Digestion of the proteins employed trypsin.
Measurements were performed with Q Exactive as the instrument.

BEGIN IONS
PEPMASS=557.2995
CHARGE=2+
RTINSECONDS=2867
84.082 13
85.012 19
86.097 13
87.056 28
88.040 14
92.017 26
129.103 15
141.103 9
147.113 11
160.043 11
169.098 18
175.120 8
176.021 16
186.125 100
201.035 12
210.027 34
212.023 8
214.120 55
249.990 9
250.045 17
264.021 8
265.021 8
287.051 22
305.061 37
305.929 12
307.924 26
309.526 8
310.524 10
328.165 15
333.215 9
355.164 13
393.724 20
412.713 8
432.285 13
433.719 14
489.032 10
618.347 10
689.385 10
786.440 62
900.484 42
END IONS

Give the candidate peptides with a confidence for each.
NVNPAADVSVK
Posterior probability: 0.99

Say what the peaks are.
immonium K-NH3 84.082, a1 87.056, immonium D 88.040, y1-H2O 129.103, int PA-CO 141.103, y1 147.113, int PA 169.098, a2 186.125, b2 214.120, b3 328.165, y3 333.215, int PAAD 355.164, y8^2 393.724, y4 432.285, y6 618.347, y7 689.385, y8 786.440, y9 900.484

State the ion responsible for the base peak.
m/z 186.125 corresponds to a2, i.e. the first 2 residues (NV), charge 1+, minus CO.

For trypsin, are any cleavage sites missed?
None were missed.

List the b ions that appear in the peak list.
b2 and b3.